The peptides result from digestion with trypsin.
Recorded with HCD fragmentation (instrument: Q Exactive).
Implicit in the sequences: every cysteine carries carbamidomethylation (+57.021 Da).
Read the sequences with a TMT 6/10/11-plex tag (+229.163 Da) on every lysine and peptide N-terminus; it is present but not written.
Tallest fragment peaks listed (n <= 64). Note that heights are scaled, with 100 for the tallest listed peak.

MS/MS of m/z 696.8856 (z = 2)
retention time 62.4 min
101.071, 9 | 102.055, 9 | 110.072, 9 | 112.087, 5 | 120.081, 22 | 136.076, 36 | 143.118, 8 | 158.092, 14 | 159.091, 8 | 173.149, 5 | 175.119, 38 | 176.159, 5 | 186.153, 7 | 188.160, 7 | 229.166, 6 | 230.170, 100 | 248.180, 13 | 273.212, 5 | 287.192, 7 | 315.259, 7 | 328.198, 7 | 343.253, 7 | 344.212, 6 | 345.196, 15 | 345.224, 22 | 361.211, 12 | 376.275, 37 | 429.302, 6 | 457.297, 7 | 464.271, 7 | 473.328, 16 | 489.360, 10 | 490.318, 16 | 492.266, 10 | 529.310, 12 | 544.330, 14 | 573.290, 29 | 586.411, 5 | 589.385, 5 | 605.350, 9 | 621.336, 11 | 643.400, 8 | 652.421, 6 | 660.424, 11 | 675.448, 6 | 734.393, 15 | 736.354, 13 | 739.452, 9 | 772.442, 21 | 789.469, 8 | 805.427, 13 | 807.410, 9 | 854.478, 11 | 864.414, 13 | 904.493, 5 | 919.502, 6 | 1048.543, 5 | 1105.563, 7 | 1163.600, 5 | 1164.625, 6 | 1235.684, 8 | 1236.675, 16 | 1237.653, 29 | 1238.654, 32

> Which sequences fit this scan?
GGLSVEFEGLR [99%]

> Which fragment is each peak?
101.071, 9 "n/a" | 102.055, 9 "imm E" | 110.072, 9 "n/a" | 112.087, 5 "imm R-NH3" | 120.081, 22 "imm F" | 136.076, 36 "n/a" | 143.118, 8 "n/a" | 158.092, 14 "y1-NH3+" | 159.091, 8 "n/a" | 173.149, 5 "n/a" | 175.119, 38 "y1+" | 176.159, 5 "n/a" | 186.153, 7 "n/a" | 188.160, 7 "n/a" | 229.166, 6 "n/a" | 230.170, 100 "whole tag" | 248.180, 13 "n/a" | 273.212, 5 "n/a" | 287.192, 7 "b1+" | 315.259, 7 "n/a" | 328.198, 7 "y3-NH3+" | 343.253, 7 "n/a" | 344.212, 6 "b2+" | 345.196, 15 "n/a" | 345.224, 22 "y3+" | 361.211, 12 "n/a" | 376.275, 37 "n/a" | 429.302, 6 "a3+" | 457.297, 7 "b3+" | 464.271, 7 "n/a" | 473.328, 16 "n/a" | 489.360, 10 "n/a" | 490.318, 16 "n/a" | 492.266, 10 "n/a" | 529.310, 12 "n/a" | 544.330, 14 "b4+" | 573.290, 29 "n/a" | 586.411, 5 "n/a" | 589.385, 5 "n/a" | 605.350, 9 "n/a" | 621.336, 11 "y5+" | 643.400, 8 "b5+" | 652.421, 6 "n/a" | 660.424, 11 "n/a" | 675.448, 6 "n/a" | 734.393, 15 "n/a" | 736.354, 13 "n/a" | 739.452, 9 "n/a" | 772.442, 21 "b6+" | 789.469, 8 "n/a" | 805.427, 13 "n/a" | 807.410, 9 "n/a" | 854.478, 11 "n/a" | 864.414, 13 "n/a" | 904.493, 5 "n/a" | 919.502, 6 "b7+" | 1048.543, 5 "b8+" | 1105.563, 7 "b9+" | 1163.600, 5 "n/a" | 1164.625, 6 "n/a" | 1235.684, 8 "n/a" | 1236.675, 16 "n/a" | 1237.653, 29 "n/a" | 1238.654, 32 "n/a"
Looks chimeric with: DFLEAVNK [z=2] - y1+ 376.28, y2+ 490.32, b2+ 492.27, y3+ 589.39, b3+ 605.35, y4+ 660.42, b4+ 734.39, y5+ 789.47, b5+ 805.43, b6+ 904.49